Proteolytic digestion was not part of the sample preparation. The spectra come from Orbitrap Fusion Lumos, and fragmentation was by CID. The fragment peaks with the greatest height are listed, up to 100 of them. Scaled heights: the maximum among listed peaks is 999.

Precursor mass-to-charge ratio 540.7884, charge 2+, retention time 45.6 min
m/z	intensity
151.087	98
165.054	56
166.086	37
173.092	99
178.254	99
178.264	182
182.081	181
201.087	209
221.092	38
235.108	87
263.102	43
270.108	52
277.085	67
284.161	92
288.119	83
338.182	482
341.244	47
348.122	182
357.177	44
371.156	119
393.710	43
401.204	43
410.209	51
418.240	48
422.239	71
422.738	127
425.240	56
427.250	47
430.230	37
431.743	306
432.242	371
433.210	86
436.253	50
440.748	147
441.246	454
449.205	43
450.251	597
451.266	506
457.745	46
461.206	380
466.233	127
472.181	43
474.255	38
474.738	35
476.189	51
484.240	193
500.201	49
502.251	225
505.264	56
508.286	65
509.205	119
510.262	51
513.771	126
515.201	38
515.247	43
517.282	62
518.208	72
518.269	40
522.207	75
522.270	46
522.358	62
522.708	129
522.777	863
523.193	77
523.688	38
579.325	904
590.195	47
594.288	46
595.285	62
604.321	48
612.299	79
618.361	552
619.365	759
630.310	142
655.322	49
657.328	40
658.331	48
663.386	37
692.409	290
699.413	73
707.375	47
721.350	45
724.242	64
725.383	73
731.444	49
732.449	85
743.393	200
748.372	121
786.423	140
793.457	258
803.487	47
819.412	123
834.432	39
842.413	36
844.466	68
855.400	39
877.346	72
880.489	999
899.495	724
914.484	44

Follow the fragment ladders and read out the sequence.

Precursor: m/z 540.7884; charge: 2+; neutral mass: 1079.562 Da.

y ions: C-terminus first, starting mass water plus a proton (19.018):
y1 182.081: +163.063 = Y
y2 338.182: +156.101 = R
y3 451.266: +113.084 = L/I
y4 579.325: +128.059 = Q
y5 692.409: +113.084 = L/I
y6 793.457: +101.048 = T
y7 880.489: +87.032 = S
Difference between MH+ and the last y ion: 200.08 = a gap consistent with A + E, or C + P

b-ion ladder, read starting at the N-terminus, from a single proton (1.007):
b2 201.087: +200.080 = a gap consistent with A + E, or C + P
b3 288.119: +87.032 = S
b5 502.251: +214.132 = a gap consistent with L/I + T
b6 630.310: +128.059 = Q
b7 743.393: +113.083 = L/I
b8 899.495: +156.102 = R
Gap from the last b ion to MH+ - H2O: 163.06 = Y

Partial sequence: [gap 200.080]STLQLRY. Leu and Ile weigh the same, so both are written L.

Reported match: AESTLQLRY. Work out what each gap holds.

The gap of 200.080 is AE, calculated 200.080.
The peptide's calculated mass is 1079.561 Da.

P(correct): 99%
Peak annotations: a2 (173.092), y1 (182.081), b2 (201.087), b3-H2O (270.108), b3 (288.119), y2 (338.182), b4-H2O (371.156), STLQ internal (430.230), y7-H2O^2 (431.743), y7^2 (440.748), b8-H2O^2 (441.246), b8^2 (450.251), y3 (451.266), a5 (474.255), b5-H2O (484.240), b5 (502.251), y4 (579.325), b6-H2O (612.299), b6 (630.310), y5 (692.409), b7-H2O (725.383), b7 (743.393), y6 (793.457), y7 (880.489), b8 (899.495)